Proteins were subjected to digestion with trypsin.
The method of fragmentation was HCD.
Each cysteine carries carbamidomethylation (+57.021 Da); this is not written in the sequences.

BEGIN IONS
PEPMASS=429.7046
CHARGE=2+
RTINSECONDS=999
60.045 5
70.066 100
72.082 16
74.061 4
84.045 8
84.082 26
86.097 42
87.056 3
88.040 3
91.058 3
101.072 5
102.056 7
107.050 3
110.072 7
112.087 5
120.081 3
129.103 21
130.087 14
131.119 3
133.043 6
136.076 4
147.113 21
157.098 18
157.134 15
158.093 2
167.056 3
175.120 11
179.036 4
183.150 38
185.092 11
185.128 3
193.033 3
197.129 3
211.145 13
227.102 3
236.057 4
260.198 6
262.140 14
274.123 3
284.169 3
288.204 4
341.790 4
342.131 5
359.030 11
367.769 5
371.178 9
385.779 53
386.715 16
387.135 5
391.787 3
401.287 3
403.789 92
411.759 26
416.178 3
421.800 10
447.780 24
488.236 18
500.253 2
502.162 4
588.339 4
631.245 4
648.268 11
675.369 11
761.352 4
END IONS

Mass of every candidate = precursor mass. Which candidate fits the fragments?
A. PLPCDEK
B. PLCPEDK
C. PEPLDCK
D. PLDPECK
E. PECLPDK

(B)
b and y ions matched: 4 for A, 7 for B, 3 for C, 4 for D and 5 for E.

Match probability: 98%
Annotated peaks:
* 147.11 = y1 +K
* 262.14 = y2 +D
* 488.24 = y4 +PE
* 648.27 = y5 +C
* 761.35 = y6 +L
* 211.15 = b2 +PL
* 371.18 = b3 +C
* 129.10 = y1-H2O
* 130.09 = y1-NH3
* 631.25 = y5-NH3
* 183.15 = a2
* 342.13 = internal PED
* 387.14 = internal CPE
* 502.16 = internal CPED
* 70.07 = imm P
* 84.05 = imm E-H2O
* 84.08 = imm K-NH3
* 86.10 = imm L/I
* 88.04 = imm D
* 102.06 = imm E
* 133.04 = imm C(cam)